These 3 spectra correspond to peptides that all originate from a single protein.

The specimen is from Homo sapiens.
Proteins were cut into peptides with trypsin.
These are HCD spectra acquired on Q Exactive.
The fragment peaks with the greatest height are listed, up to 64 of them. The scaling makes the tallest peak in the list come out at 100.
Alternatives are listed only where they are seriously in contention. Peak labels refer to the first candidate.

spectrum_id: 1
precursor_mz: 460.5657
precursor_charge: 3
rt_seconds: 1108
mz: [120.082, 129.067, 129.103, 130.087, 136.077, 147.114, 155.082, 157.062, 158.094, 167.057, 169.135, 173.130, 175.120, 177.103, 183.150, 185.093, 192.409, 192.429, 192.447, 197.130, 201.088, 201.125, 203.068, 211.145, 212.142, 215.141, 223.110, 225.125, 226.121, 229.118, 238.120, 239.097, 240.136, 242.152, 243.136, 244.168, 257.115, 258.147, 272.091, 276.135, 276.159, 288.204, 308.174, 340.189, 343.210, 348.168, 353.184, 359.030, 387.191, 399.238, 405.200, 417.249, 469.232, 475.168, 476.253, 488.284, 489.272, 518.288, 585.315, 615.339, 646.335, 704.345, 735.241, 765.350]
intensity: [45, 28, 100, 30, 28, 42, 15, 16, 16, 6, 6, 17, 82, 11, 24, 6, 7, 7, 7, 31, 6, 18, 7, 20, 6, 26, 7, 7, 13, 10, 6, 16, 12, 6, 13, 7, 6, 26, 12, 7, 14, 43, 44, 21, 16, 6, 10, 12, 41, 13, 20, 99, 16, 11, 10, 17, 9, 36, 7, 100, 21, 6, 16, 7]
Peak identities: 129.10 -> y1-H2O, 615.34 -> y5, 308.17 -> y5 2+, 147.11 -> y1, 387.19 -> y3-H2O, 518.29 -> y4, 130.09 -> y1-NH3, 258.15 -> y2-H2O, 340.19 -> int. PLE, 405.20 -> y3, 469.23 -> int. PLEE, 276.16 -> y2, 476.25 -> b4, 765.35 -> b7, 212.14 -> b2-CH4SO
Top hit: M(+15.99)KSISSDPLEEK
Assignment confidence: very high

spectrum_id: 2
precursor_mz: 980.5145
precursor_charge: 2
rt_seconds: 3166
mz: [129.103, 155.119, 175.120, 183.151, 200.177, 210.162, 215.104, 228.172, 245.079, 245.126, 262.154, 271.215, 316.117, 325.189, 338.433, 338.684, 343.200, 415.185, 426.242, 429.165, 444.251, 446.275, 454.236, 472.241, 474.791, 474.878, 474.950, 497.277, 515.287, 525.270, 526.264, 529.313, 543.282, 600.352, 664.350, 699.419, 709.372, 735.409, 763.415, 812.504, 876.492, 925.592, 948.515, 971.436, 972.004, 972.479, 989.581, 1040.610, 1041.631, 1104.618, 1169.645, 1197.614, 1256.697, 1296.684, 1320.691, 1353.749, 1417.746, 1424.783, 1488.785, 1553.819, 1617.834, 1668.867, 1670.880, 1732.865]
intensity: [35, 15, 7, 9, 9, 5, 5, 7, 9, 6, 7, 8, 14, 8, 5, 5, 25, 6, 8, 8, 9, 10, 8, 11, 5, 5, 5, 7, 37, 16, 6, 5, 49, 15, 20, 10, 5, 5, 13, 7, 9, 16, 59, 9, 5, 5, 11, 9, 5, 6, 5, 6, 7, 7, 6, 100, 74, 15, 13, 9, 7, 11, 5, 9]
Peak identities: 1353.75 -> y13-CH4SO, 1417.75 -> y13, 948.52 -> prec-CH4SO 2+, 543.28 -> b5, 515.29 -> a5, 343.20 -> b3, 664.35 -> y6, 925.59 -> y9-CH4SO, 525.27 -> b5-H2O, 1424.78 -> y14-CH4SO, 600.35 -> y6-CH4SO, 316.12 -> int. DEA, 1488.79 -> y14, 763.42 -> y7, 989.58 -> y9, 472.24 -> b4, 1668.87 -> y16-CH4SO, 446.28 -> y4, 699.42 -> y7-CH4SO, 971.44 -> b9, 245.08 -> int. DE, 444.25 -> a4, 1732.87 -> y16, 200.18 -> a2, 876.49 -> y8, 1553.82 -> y15-CH4SO, 454.24 -> b4-H2O, 325.19 -> b3-H2O, 429.17 -> int. PSED, 228.17 -> b2, 262.15 -> y2, 1296.68 -> b12, 1256.70 -> y12-CH4SO, 812.50 -> y8-CH4SO, 1617.83 -> y15, 175.12 -> y1, 415.19 -> int. VDEA, 1320.69 -> y12, 1104.62 -> y10, 526.26 -> b5-NH3, 245.13 -> y2-NH3, 1197.61 -> b11, 972.00 -> prec-NH3 2+, 529.31 -> y5-CH4SO, 709.37 -> y13 2+, 215.10 -> int. VD, 210.16 -> b2-H2O
Top hit: KVDEAPSEDLLVAM(+15.99)ALSR
Assignment confidence: very high

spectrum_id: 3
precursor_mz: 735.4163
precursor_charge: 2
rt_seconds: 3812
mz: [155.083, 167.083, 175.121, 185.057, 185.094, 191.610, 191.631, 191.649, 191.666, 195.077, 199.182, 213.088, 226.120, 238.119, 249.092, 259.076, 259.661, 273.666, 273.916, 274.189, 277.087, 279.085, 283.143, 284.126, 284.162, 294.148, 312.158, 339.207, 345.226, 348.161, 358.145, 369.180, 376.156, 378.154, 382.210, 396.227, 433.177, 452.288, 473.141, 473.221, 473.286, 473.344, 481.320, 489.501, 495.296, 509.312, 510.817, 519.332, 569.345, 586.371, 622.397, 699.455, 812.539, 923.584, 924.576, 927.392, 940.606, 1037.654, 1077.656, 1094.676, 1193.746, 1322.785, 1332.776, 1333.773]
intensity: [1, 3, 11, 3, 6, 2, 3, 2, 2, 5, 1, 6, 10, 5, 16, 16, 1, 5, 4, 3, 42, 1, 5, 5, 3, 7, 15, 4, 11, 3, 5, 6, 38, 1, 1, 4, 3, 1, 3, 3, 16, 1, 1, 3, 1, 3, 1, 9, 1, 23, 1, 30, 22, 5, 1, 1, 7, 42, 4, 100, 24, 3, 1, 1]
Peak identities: 1094.68 -> y10, 277.09 -> b2, 1037.65 -> y9, 376.16 -> b3, 699.46 -> y6, 1193.75 -> y11, 586.37 -> y5, 812.54 -> y7, 473.29 -> y4, 259.08 -> b2-H2O, 249.09 -> a2, 312.16 -> b3-CH4SO, 175.12 -> y1, 345.23 -> y3, 226.12 -> int. PQ, 519.33 -> y9 2+, 940.61 -> y8, 369.18 -> b4-CH4SO, 213.09 -> b2-CH4SO, 358.15 -> b3-H2O, 283.14 -> int. GPQ, 339.21 -> int. PQL, 396.23 -> int. GPQL, 1077.66 -> y10-NH3, 274.19 -> y2, 433.18 -> b4, 348.16 -> a3, 1322.79 -> y12, 382.21 -> int. VGPQ, 452.29 -> int. PQLL, 510.82 -> y9-NH3 2+, 569.35 -> y5-NH3, 155.08 -> int. GP
Top hit: M(+15.99)EVGPQLLLQAVR
Assignment confidence: very high

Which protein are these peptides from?
Structure-specific endonuclease subunit SLX4 (SLX4, Q8IY92).